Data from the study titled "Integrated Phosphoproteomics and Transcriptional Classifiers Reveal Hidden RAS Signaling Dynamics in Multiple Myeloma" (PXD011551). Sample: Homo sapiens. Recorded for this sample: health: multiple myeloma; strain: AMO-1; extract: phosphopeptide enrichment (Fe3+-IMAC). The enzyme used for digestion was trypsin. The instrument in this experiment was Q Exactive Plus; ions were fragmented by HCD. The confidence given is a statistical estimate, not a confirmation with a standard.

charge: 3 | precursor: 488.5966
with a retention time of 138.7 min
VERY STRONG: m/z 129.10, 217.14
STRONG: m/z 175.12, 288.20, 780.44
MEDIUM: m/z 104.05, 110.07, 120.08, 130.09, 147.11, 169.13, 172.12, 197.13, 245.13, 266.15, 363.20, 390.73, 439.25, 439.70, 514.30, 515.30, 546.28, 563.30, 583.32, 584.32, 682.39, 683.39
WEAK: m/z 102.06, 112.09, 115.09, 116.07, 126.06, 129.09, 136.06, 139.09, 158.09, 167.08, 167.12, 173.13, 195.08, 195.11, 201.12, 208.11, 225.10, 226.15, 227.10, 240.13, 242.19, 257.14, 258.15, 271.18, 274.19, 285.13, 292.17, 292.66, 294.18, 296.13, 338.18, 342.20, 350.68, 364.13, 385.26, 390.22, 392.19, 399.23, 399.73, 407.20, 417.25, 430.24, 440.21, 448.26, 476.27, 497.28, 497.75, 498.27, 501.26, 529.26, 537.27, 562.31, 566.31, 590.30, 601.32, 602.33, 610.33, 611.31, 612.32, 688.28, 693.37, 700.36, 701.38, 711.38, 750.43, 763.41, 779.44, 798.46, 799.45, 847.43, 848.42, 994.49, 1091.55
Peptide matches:
1. MIKPFFHSLSEK (confidence 0.99)
Elemental formula: C69H106N16O17S
Precursor error: +2.5 ppm
Explained intensity: 39%
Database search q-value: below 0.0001
Source protein: Thioredoxin (TXN, P10599)
Taxon: Homo sapiens
Neutral mass: 1462.768 Da
Order not shown by the fragments: M1-I2, L9-E11
Fragment annotation:
- 147.11: y1
- 476.27: y4
- 563.30: y5
- 700.36: y6
- 350.68: y6²⁺
- 847.43: y7
- 994.49: y8
- 497.75: y8²⁺
- 1091.55: y9
- 546.28: y9²⁺
- 610.33: y10²⁺
- 245.13: b2
- 129.10: y1-H2O
- 130.09: y1-NH3
- 258.15: y2-H2O
- 537.27: y9-H2O²⁺
- 601.32: y10-H2O²⁺
- 217.14: a2
- 338.18: int. HSL
- 392.19: int. PFF
- 529.26: int. PFFH
- 102.06: E immonium
- 104.05: M immonium
- 110.07: H immonium
- 120.08: F immonium